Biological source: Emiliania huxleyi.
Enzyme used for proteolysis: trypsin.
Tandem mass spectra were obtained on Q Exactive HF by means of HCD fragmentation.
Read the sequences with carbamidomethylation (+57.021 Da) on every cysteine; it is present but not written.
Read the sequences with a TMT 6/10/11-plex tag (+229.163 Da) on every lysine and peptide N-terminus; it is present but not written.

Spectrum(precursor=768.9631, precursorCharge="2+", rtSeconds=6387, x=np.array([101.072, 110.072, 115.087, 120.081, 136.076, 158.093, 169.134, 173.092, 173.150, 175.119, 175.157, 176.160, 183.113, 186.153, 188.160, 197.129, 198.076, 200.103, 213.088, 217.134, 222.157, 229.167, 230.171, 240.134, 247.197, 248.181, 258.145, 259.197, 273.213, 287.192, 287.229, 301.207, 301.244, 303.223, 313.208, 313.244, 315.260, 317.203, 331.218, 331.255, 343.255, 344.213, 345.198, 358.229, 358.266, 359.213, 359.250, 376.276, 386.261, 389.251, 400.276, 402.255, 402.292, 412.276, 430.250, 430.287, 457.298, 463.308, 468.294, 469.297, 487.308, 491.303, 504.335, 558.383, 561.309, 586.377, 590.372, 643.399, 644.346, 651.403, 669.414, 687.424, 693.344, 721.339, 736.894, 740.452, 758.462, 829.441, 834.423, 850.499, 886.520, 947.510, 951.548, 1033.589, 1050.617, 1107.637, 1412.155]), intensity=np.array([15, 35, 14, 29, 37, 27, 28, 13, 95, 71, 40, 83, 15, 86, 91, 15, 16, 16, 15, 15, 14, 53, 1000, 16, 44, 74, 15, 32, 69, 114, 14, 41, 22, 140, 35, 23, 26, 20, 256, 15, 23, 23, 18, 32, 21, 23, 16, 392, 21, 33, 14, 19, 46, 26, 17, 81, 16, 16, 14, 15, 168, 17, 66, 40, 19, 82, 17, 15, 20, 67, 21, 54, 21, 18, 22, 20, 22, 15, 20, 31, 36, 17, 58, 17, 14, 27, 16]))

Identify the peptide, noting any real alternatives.
  TVGVTAQFQK	99%

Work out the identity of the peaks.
{"immonium Q": 101.072, "immonium F": 120.081, "cleaved tag": 230.171, "GVT-H2O internal": 240.134, "GVT internal": 258.145, "a1": 303.223, "b1": 331.218, "y1-H2O": 358.266, "y1-NH3": 359.250, "y1": 376.276, "a2": 402.292, "b2-H2O": 412.276, "b2": 430.287, "b3-H2O": 469.297, "b3": 487.308, "y2": 504.335, "a4": 558.383, "b4": 586.377, "y3": 651.403, "b5-H2O": 669.414, "b5": 687.424, "b6-H2O": 740.452, "b6": 758.462, "y5": 850.499, "b7": 886.520, "y6": 951.548, "b8": 1033.589, "y7": 1050.617, "y8": 1107.637}

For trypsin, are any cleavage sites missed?
Count: 0.

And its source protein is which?
AAA+ ATPase domain-containing protein (EHUX00137_LOCUS21229, A0A7S3WHB1), residues 700 to 709 (not unique: other genes encoding it, 1).

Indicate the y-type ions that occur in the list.
y1, y2, y3, y5, y6, y7 and y8.